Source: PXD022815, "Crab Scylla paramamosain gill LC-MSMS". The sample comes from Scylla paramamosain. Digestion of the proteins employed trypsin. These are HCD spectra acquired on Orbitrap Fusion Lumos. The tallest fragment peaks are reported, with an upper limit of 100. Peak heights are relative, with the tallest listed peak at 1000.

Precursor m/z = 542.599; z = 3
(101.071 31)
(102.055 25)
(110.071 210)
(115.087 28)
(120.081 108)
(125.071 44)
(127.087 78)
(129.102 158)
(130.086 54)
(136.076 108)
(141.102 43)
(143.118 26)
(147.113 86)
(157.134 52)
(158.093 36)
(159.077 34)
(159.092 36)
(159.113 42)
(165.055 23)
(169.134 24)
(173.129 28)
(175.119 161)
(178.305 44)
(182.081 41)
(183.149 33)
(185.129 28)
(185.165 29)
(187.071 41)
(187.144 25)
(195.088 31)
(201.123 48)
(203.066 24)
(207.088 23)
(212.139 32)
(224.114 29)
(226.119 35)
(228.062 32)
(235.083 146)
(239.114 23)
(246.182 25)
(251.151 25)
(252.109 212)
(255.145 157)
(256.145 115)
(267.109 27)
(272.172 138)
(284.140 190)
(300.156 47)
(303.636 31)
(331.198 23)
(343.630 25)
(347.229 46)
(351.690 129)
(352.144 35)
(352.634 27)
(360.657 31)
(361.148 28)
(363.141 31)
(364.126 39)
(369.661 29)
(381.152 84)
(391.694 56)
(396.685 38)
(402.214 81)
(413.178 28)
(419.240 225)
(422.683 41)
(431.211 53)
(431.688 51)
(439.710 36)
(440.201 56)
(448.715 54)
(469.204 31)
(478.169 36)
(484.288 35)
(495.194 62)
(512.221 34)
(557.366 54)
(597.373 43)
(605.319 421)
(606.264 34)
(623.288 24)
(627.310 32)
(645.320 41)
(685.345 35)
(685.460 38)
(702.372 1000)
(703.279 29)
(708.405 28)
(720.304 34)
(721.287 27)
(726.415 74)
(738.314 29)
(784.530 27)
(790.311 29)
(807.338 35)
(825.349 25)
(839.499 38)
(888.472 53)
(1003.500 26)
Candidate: NHENKDSVPWFPR 0.99
Elemental formula: C73H104N22O21; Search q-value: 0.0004; From protein: phenylalanine 4-monooxygenase (O3P69_000735, A0AAW0UQW6); Taxon: Scylla paramamosain; Order not fixed by the main ion series: N1-H2
Identified fragments:
| m/z | ion |
|---|---|
| 702.37 | y5 |
| 605.32 | y4 |
| 419.24 | y3 |
| 252.11 | b2 |
| 110.07 | imm. H |
| 284.14 | internal-PW |
| 175.12 | y1 |
| 255.15 | y2-NH3 |
| 235.08 | b2-NH3 |
| 272.17 | y2 |
| 351.69 | y5²⁺ |
| 256.15 | internal-PW-CO |
| 120.08 | imm. F |
| 381.15 | b3 |
| 402.21 | y3-NH3 |
| 495.19 | b4 |
| 888.47 | y7 |
| 364.13 | b3-NH3 |
| 159.09 | imm. W |
| 158.09 | y1-NH3 |
| 478.17 | b4-NH3 |
| 807.34 | b7-H2O |
| 685.35 | y5-NH3 |
| 606.26 | b5-NH3 |
| 720.30 | b6-H2O |
| 363.14 | b3-H2O |
| 360.66 | b6-H2O²⁺ |
| 303.64 | b5-NH3²⁺ |
| 224.11 | a2 |
| 738.31 | b6 |
| 369.66 | b6²⁺ |
| 413.18 | b7²⁺ |
| 361.15 | b6-NH3²⁺ |
| 721.29 | b6-NH3 |
| 267.11 | internal-HE |
| 1003.50 | y8 |
| 102.06 | imm. E |
| 825.35 | b7 |
| 203.07 | internal-DS |
| 623.29 | b5 |
| 239.11 | internal-HE-CO |